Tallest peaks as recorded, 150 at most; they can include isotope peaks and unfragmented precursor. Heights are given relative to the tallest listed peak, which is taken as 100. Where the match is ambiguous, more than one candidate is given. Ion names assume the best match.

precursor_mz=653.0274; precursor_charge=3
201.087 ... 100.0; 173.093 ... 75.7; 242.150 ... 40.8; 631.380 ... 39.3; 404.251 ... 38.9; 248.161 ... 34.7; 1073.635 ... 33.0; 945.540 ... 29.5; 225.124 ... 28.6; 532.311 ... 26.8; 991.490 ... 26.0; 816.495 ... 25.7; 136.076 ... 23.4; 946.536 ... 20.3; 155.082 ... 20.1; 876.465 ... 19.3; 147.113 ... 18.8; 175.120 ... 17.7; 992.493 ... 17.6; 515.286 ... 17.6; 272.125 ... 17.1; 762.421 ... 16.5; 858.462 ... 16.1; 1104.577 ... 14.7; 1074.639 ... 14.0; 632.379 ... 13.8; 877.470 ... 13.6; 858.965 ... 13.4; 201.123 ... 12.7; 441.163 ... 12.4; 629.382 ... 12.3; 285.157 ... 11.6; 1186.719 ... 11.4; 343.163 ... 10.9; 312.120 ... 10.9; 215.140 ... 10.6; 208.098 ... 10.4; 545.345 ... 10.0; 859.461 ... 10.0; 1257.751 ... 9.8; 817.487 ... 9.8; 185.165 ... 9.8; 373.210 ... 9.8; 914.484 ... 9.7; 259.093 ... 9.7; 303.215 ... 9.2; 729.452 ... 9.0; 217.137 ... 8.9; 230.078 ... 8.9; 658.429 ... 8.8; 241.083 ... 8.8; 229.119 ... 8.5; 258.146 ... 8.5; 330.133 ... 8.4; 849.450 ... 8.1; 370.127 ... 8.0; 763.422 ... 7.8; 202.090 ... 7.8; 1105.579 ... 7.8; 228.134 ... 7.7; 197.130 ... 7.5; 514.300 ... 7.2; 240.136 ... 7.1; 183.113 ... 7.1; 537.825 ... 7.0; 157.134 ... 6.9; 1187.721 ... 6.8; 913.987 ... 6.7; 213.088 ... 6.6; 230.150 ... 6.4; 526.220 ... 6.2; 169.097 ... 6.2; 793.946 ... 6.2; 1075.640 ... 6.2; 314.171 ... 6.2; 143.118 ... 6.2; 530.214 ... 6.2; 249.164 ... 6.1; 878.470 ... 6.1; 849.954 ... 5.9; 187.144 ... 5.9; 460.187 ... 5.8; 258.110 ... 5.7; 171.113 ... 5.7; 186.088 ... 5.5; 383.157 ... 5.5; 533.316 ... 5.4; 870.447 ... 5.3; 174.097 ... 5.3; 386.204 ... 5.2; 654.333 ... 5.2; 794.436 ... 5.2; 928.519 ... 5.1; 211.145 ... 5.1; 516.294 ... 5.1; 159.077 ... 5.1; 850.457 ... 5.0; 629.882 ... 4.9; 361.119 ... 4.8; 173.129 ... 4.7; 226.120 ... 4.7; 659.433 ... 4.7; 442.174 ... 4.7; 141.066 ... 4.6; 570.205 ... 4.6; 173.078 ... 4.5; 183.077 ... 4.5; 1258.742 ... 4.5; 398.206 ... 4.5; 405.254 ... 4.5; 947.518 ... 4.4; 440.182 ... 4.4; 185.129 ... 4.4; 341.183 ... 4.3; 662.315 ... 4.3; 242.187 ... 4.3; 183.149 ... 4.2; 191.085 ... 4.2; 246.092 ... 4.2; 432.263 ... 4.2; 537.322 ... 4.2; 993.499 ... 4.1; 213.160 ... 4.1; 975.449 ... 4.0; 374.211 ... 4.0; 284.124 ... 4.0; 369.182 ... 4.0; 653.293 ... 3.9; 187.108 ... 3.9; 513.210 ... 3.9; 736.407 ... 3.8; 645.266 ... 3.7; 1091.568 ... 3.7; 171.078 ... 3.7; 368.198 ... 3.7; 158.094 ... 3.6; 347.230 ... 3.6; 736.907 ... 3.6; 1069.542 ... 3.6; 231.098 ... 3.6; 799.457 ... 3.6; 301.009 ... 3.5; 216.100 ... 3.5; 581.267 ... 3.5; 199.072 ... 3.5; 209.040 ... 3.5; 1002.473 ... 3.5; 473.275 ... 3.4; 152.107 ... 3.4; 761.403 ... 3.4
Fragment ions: y1 147.11; y2 303.22; y3 432.26; y4 545.35; y5 658.43; y7 816.50; y8 945.54; y8++ 473.28; y9 1073.64; y9++ 537.32; y10 1186.72; y11 1257.75; y11++ 629.38; y14++ 793.95; y15++ 858.46; b2 242.15; y8-NH3 928.52; y15-H2O++ 849.45; y16-NH3++ 913.99; b2-NH3 225.12; int. AEA 272.13; int. EEA-H2O 312.12; int. EAI 314.17; int. EEA 330.13; y11++ M+1 629.88; y5 M+1 659.43; y15-H2O++ M+1 849.95; y15-H2O++ M+2 850.46; y15++ M+1 858.97; y15++ M+2 859.46; y16-NH3++ M+1 914.48; y8 M+1 946.54; y9 M+1 1074.64; y9 M+2 1075.64; y10 M+1 1187.72
Candidate sequences:
#1 LQEEAEAIKESALLERK	0.99
Theoretical neutral mass: 1956.0528 Da; Mass error: +3.9 ppm; Intensity explained: 29%; Cleavages seen: 12 of 16; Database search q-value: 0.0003; Protein: LysM domain-containing protein (NITMOv2_2298, A0A0K2GCW8); Residues: 98-114; Organism: Nitrospira moscoviensis

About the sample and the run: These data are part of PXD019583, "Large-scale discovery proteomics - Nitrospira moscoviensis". The sample was sourced from Nitrospira moscoviensis. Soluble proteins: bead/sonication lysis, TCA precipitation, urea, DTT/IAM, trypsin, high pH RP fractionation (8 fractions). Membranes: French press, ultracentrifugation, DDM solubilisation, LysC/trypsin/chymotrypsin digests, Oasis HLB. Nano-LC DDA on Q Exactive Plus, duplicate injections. Sample conditions: strain: M-1; genome: NZ_CP011801.1; material: cells; medium: NOB mineral salts medium with nitrite; setting: membrane bioreactor, steady state; extract: membrane protein fraction (DDM solubilised). For digestion, trypsin was used.